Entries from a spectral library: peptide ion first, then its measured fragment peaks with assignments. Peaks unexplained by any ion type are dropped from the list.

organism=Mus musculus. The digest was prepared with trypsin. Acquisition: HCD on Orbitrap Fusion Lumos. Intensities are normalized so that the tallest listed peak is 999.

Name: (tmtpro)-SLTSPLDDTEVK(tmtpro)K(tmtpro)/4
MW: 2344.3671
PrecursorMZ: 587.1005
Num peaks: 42
157.10 26 int(SP-CO)
183.15 265 int(PL-CO)
185.09 34 int(SP)
211.14 79 int(PL)
231.06 25 int(DD)
231.10 33 int(TE)
305.21 108 tag ion
314.10 47 int(DDT-H2O)
326.17 276 int(PLD)
332.11 25 int(DDT)
392.25 218 b1
413.20 42 int(SPLD)
441.20 180 int(PLDD)
442.32 481 y2++
451.32 327 y1
477.34 37 a2
487.32 43 b2-H2O
491.85 559 y3++
505.33 245 b2
532.38 28 int(VK(tmtpro))
547.37 45 y4-H2O++
551.66 81 y9+++
556.37 393 y4++
578.38 43 a3
597.89 25 y5-H2O++
606.38 416 b3
606.90 357 y5++
655.40 81 y6-H2O++
664.41 413 y6++
671.29 25 int(PLDDTE)
675.40 637 b4-H2O
693.41 999 b4
712.92 177 y7-H2O++
721.92 759 y7++
769.46 80 y8-H2O++
778.46 222 y8++
817.99 33 y9-H2O++
826.99 92 y9++
875.55 29 a6
903.55 112 b6
1018.58 60 b7
1133.60 37 b8
Confidence: 0.99

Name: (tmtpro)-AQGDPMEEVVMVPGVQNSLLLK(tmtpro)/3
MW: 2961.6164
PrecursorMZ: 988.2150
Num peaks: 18
102.05 65 imm. E
305.21 165 tag ion
358.14 263 int(PME)
376.25 172 b1
382.21 76 int(PGVQ)
451.32 482 y1
487.19 279 int(PMEE)
564.40 416 y2
676.36 999 b4
677.49 246 y3
686.93 141 y10++
773.41 91 b5
904.45 351 b6
1033.49 177 b7
1119.71 86 y7
1162.54 361 b8
1261.61 122 b9
1372.84 259 y10
Confidence: 0.99

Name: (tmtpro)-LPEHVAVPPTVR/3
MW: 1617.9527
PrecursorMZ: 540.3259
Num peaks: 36
110.07 558 imm. H
171.11 22 int(VA)
175.12 92 y1
197.13 13 int(VP)
209.14 40 int(HV-CO)
227.10 20 int(PE)
236.65 17 y4++
237.14 29 int(HV)
267.11 23 int(EH)
274.19 16 y2
285.17 44 y5++
305.22 44 tag ion
346.15 19 int(PEH-H2O)
364.16 44 int(PEH)
382.23 47 b4-H2O++
390.30 40 a1
391.23 999 b4++
407.24 19 int(HVAV)
418.30 305 b1
440.76 236 b5++
455.26 18 y4-NH3
472.29 87 y4
476.28 194 b6++
515.35 26 b2
525.81 31 b7++
534.27 19 int(PEHVA)
552.32 156 y5-NH3
569.34 645 y5
616.40 63 a3
644.39 780 b3
668.41 181 y6
739.45 635 y7
781.45 68 b4
838.52 282 y8
975.58 28 y9
1201.67 35 y11
Confidence: 0.99